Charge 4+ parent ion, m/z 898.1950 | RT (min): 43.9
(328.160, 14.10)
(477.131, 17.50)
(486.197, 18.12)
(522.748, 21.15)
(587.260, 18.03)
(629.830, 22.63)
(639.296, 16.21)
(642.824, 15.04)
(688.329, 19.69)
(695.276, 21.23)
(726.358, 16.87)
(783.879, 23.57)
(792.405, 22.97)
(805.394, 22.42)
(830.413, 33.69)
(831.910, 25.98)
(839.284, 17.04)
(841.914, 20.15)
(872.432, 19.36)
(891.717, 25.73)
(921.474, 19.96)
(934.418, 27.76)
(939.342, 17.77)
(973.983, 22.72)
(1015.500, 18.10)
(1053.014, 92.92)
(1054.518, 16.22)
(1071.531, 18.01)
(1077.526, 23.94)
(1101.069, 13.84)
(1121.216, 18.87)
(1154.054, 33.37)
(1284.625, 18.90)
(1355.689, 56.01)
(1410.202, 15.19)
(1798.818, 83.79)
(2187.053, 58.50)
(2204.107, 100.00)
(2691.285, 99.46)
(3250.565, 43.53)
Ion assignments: 629.83 y11^2, 1355.69 y12 +P, 792.41 y14^2 +LD, 1284.63 b14, 783.88 y14-NH3^2, 1015.50 y18-NH3^2, 2187.05 y20-H2O
Assignment: IVEPASASGNTSGLTTGTFTNLDPGTYKFEVTDAK
Assignment confidence: 60%
Precursor neutral mass: 3588.751 Da

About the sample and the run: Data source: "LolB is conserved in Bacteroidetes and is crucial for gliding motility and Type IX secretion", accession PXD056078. Sampled organism(s): Flavobacterium johnsoniae. Digestion of the proteins employed trypsin. MS used: timsTOF Pro.